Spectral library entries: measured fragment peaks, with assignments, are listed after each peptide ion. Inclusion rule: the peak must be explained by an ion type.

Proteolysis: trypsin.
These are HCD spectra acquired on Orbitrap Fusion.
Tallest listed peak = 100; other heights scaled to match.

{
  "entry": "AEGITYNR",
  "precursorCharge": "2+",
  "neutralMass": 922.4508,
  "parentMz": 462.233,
  "mz": [136.076, 158.093, 173.092, 175.119, 201.087, 258.108, 272.136, 272.160, 277.140, 289.162, 452.225, 536.244, 553.272, 666.357, 723.379, 834.404],
  "rel": [22.70, 7.85, 71.52, 42.88, 40.83, 35.67, 6.43, 6.35, 7.38, 9.90, 24.86, 5.17, 80.81, 6.42, 100.00, 5.50],
  "label": ["imm(Y)", "y1-17", "a2", "y1", "b2", "b3", "y2-17", "internal-GIT", "y4^2", "y2", "y3", "y4-17", "y4", "y5", "y6", "y7-18"]
}
Match confidence: firm

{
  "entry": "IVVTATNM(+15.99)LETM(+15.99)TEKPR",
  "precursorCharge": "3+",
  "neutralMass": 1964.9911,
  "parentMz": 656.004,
  "mz": [158.093, 175.119, 185.165, 213.160, 272.172, 312.227, 400.266, 504.243, 741.848, 745.365, 745.870, 777.370, 795.887, 814.440, 819.388, 827.893, 845.425, 845.927, 868.915, 877.430, 878.435, 943.490, 1007.476, 1056.571, 1120.566, 1121.567],
  "rel": [5.54, 14.68, 100.00, 64.45, 32.40, 8.16, 11.34, 7.52, 19.50, 7.64, 13.12, 21.34, 9.34, 11.98, 11.54, 17.06, 20.02, 35.35, 10.26, 28.92, 39.76, 6.12, 15.66, 7.56, 6.13, 6.75],
  "label": ["y1-17", "y1", "a2", "b2", "y2", "b3", "y3", "y8^2", "y12^2", "y13-64^2", "y13-64^2+i", "y13^2", "y14-64^2", "y7-64", "y14-17^2", "y14^2", "y15-64^2", "y15-64^2+i", "y15-17^2", "y15^2", "y7", "y8-64", "y8", "y9-64", "y9", "y9+i"]
}
Match confidence: firm

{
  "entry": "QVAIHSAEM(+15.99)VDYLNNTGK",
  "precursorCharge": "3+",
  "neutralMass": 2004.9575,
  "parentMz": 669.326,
  "mz": [129.102, 130.086, 136.076, 147.113, 200.139, 204.134, 210.124, 211.107, 228.134, 266.155, 305.182, 309.670, 394.245, 409.711, 419.225, 483.230, 492.232, 531.301, 533.269, 590.278, 646.349, 663.317, 797.857, 798.361, 809.410, 819.395, 906.428, 924.440, 966.434, 1023.510],
  "rel": [52.90, 25.77, 95.60, 30.57, 59.01, 34.22, 21.45, 17.86, 24.20, 18.32, 30.53, 26.53, 24.10, 50.77, 41.48, 74.23, 22.06, 17.65, 83.20, 24.98, 88.66, 23.27, 18.99, 32.01, 94.54, 84.83, 17.19, 100.00, 58.20, 42.66],
  "label": ["y1-18", "y1-17", "imm(Y)", "y1", "a2", "y2", "b2-18", "b2-17", "b2", "b5-18^2", "y3", "b6-18^2", "b4-18", "b8-18^2", "y4", "b9-18^2", "b9^2", "b5-18", "y5", "b11-18^2", "y6", "parent-18^3", "y14^2", "y14^2+i", "y7", "b8-17", "y8-18", "y8", "b9-17", "y9"]
}
Match confidence: firm

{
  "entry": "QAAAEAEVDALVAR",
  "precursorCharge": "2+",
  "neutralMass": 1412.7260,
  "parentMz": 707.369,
  "mz": [172.108, 175.119, 182.092, 185.128, 200.103, 246.156, 253.129, 254.113, 271.139, 324.167, 325.150, 342.176, 345.225, 453.209, 454.193, 529.345, 644.374, 698.365, 743.438, 872.481, 943.518, 1054.547, 1072.563, 1143.598, 1214.627],
  "rel": [19.64, 35.74, 16.32, 20.20, 50.24, 20.72, 20.21, 35.96, 30.71, 17.35, 52.44, 18.19, 15.58, 16.58, 26.00, 37.01, 21.74, 100.00, 49.15, 59.52, 93.85, 13.51, 50.54, 44.75, 57.86],
  "label": ["a2", "y1", "b2-18", "internal-AL", "b2", "y2", "b3-18", "b3-17", "b3", "b4-18", "b4-17", "b4", "y3", "b5-18", "b5-17", "y5", "y6", "parent-18^2", "y7", "y8", "y9", "y10-18", "y10", "y11", "y12"]
}
Match confidence: firm